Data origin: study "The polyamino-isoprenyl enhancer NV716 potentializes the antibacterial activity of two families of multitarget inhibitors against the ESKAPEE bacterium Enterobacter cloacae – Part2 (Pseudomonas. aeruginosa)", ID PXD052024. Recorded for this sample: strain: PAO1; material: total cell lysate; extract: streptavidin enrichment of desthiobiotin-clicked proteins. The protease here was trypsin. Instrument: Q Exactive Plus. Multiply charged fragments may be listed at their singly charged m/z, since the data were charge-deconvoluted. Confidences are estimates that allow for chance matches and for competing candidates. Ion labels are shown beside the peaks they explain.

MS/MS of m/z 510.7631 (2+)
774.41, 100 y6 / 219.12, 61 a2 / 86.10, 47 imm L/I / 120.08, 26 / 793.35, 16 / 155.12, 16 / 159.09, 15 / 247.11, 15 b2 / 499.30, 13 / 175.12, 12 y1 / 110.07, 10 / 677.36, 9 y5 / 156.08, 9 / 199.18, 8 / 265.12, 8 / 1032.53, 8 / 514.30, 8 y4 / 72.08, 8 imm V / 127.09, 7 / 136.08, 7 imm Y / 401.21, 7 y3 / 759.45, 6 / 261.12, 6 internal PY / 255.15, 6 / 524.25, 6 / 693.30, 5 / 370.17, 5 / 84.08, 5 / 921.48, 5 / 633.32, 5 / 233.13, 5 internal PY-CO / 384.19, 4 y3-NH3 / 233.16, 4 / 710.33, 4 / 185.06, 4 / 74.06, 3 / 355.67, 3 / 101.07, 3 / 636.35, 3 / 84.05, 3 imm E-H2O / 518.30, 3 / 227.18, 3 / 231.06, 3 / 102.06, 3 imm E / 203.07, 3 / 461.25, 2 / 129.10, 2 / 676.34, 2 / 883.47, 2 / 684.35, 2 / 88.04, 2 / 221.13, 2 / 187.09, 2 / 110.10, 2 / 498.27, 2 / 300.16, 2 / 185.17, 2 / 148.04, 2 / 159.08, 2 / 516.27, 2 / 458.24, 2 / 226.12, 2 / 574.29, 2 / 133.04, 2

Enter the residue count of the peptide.
8 residues in total.

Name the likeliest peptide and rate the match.
M[Oxidation]VPYLPER
Probability: 0.99
Other contenders: none

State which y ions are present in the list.
y1, y3, y4, y5 and y6.

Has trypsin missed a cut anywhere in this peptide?
Zero.

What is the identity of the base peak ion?
m/z 774.41 is identified as y6, representing the last 6 residues (PYLPER), charge 1+.